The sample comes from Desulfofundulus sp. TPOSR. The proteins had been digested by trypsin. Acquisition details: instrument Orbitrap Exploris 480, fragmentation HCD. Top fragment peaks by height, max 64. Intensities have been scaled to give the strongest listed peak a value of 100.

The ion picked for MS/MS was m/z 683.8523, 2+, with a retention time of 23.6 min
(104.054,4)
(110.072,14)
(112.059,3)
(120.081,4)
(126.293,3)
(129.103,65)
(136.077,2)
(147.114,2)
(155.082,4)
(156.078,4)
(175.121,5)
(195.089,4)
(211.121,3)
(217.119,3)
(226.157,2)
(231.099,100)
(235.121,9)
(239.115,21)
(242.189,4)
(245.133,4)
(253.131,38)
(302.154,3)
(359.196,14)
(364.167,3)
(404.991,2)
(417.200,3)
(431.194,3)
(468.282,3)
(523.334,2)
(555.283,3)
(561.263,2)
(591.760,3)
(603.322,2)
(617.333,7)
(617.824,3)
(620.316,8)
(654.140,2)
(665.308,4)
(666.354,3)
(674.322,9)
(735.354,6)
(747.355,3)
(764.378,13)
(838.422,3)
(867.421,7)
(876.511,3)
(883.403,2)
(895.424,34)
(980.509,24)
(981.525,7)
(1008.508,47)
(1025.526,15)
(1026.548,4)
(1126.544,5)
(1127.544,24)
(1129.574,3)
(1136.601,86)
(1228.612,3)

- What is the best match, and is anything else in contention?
  - MERTFVMIKPD - 0.99

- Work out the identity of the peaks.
  231.099 -> y2; 359.196 -> y3; 603.322 -> y5; 417.200 -> b3; 665.308 -> b5; 764.378 -> b6; 895.424 -> b7; 1008.508 -> b8; 1136.601 -> b9; 617.333 -> b10^2+; 747.355 -> b6-NH3; 980.509 -> a8; 226.157 -> int(KP); 242.189 -> int(IK); 245.133 -> int(MI); 104.054 -> immonium M; 120.081 -> immonium F

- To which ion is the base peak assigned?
  The peak at m/z 231.099 belongs to y2, i.e. the last 2 residues (PD), charge 1+.

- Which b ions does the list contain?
  b3, b5, b6, b7, b8, b9 and b10.

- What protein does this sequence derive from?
  Nucleoside diphosphate kinase (ndk, A0A1M6DXY8, Desulfofundulus thermosubterraneus), residues 1 to 11.